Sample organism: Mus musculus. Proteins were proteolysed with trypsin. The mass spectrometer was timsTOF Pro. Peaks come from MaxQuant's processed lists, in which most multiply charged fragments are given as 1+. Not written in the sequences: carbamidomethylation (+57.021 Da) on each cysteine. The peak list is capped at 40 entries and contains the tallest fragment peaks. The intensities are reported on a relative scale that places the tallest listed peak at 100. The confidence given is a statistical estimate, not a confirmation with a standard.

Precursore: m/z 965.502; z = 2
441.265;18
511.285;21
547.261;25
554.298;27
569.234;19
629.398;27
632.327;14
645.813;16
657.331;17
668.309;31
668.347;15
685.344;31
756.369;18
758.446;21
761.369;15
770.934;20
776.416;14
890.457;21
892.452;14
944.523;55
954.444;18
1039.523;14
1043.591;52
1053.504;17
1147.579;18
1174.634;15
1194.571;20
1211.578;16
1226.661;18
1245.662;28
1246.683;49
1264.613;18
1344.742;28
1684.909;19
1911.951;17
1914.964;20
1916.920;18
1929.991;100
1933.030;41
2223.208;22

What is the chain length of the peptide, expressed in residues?
Length: 18 residues.

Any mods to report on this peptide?
No, nothing to report.

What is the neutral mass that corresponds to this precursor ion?
Result 1928.989 Da; calc: (m/z − 1.00728) × 2.

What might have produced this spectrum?
MNSGPVVAMVWEGLNVVK
Probability: 99%

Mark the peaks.
569.234 [b6-NH3], 629.398 [y6], 668.309 [b7-NH3], 685.344 [b7], 756.369 [b8], 758.446 [y7], 770.934 [y14 2+], 944.523 [y8], 1043.591 [y9], 1174.634 [y10], 1245.662 [y11], 1344.742 [y12], 1684.909 [y16], 1929.991 [prec]

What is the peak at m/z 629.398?
The ion y6 accounts for m/z 629.398: the last 6 residues (GLNVVK), charge 1+.